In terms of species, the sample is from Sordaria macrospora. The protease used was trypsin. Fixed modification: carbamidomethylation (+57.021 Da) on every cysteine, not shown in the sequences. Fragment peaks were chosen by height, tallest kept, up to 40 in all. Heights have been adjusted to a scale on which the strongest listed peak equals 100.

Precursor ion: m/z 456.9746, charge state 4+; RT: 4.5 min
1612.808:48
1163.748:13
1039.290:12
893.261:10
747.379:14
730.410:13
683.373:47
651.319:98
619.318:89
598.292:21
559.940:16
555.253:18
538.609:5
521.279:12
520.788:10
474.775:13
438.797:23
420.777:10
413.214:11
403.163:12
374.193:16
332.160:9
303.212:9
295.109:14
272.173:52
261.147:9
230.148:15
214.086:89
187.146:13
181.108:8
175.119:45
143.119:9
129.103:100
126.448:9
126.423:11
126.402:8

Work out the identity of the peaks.
| m/z | ion |
|---|---|
| 175.119 | y1 |
| 303.212 | y2 |
| 521.279 | y4 |
| 261.147 | y4 2+ |
| 747.379 | y6 |
| 374.193 | y6 2+ |
| 651.319 | y11 2+ |
| 559.940 | y14 3+ |
| 295.109 | b2 |
| 619.318 | y11-CH4SO 2+ |
| 332.160 | b3-CH4SO |
| 555.253 | int PEGRD |

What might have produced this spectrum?
FM(+15.99)TKPEGRDPEAM(+15.99)KR [0.99]

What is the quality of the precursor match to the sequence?
The calculated value is m/z 456.9737, and the resulting error is +1.9 ppm.

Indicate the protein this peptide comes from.
S-methyl-5'-thioadenosine phosphorylase (SMACR_06132, A0A8S8ZEG2), residues 284 to 298.

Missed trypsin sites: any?
Uncut after R8 and K14; total 2.